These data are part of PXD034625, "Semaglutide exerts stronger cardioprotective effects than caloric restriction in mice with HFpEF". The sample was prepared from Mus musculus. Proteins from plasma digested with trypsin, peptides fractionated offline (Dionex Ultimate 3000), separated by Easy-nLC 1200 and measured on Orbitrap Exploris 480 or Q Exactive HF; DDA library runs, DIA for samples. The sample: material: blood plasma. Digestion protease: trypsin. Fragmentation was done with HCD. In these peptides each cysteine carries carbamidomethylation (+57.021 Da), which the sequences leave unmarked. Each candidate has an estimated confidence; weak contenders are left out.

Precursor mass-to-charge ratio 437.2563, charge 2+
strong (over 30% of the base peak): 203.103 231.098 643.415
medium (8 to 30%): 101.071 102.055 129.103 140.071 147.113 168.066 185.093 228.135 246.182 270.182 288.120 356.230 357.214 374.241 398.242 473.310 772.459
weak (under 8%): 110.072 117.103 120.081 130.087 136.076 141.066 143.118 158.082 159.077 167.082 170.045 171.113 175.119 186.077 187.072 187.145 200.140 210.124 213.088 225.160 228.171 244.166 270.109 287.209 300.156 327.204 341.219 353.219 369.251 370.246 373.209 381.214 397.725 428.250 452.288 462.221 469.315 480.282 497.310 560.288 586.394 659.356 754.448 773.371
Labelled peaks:
y1 +K 147.113
y2 +V 246.182
y3 +Q 374.241
y4 +V 473.310
y5 +L 586.394
y6 +G 643.415
y7 +E 772.459
b2 +TE 231.098
b3 +G 288.120
y1-H2O 129.103
y1-NH3 130.087
y2-H2O 228.171
y3-H2O 356.230
y3-NH3 357.214
y7-H2O 754.448
b2-H2O 213.088
b3-H2O 270.109
a2 203.103
precursor-H2O^2 428.250
int GL-CO 143.118
int EG-CO 159.077
int GL 171.113
int EG 187.072
int VQ-CO 200.140
int VQ 228.135
int GLV 270.182
int EGL 300.156
int VQV 327.204
int LVQ 341.219
int GLVQ 398.242
imm Q 101.071
imm E 102.055
Ranking:
- TEGLVQVK (0.99)
Molecular formula: C38H68N10O13; Share of listed intensity explained: 77%; Backbone bonds with an ion: 7 of 7; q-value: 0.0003; Taxon: Mus musculus